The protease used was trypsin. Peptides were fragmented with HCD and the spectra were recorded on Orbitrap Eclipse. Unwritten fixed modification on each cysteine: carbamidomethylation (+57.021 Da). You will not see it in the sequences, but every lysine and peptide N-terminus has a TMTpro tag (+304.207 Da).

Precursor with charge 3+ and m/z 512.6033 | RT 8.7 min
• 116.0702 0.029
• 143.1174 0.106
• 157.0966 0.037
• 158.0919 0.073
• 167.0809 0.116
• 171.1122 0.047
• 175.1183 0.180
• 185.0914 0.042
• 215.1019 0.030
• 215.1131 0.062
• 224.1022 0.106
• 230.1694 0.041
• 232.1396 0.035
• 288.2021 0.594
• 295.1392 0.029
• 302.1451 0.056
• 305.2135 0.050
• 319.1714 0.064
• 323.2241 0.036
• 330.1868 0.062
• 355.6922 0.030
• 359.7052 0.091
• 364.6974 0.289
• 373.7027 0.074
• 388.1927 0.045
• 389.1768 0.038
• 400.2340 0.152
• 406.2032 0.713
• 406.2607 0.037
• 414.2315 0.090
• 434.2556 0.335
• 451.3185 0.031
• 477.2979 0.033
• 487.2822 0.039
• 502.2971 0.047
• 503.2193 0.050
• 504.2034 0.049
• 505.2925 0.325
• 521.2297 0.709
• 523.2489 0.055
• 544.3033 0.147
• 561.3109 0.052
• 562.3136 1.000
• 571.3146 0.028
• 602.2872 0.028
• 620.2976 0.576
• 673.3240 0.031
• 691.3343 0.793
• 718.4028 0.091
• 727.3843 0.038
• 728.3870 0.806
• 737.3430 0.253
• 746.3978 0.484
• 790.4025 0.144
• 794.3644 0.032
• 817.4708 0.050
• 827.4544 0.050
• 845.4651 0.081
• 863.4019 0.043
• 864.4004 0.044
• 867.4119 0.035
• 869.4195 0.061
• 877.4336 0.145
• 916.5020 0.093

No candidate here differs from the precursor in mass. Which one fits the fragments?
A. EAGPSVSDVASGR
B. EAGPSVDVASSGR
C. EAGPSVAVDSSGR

Choose C, EAGPSVAVDSSGR.

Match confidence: 99%
Assigned peaks:
- 175.1183: y_1
- 232.1396: y_2
- 319.1714: y_3
- 406.2032: y_4
- 521.2297: y_5
- 620.2976: y_6
- 691.3343: y_7
- 790.4025: y_8
- 877.4336: y_9
- 434.2556: b_1
- 505.2925: b_2
- 562.3136: b_3
- 746.3978: b_5
- 845.4651: b_6
- 916.5020: b_7
- 158.0919: y_1-NH3
- 215.1131: y_2-NH3
- 302.1451: y_3-NH3
- 388.1927: y_4-H2O
- 389.1768: y_4-NH3
- 503.2193: y_5-H2O
- 504.2034: y_5-NH3
- 602.2872: y_6-H2O
- 673.3240: y_7-H2O
- 487.2822: b_2-H2O
- 544.3033: b_3-H2O
- 728.3870: b_5-H2O
- 827.4544: b_6-H2O
- 406.2607: a_1
- 477.2979: a_2
- 718.4028: a_5
- 817.4708: a_6
- 143.1174: internal-VA-CO
- 157.0966: internal-PS-CO
- 167.0809: internal-PS-H2O
- 171.1122: internal-VA
- 185.0914: internal-PS
- 215.1019: internal-VD
- 305.2135: intact tag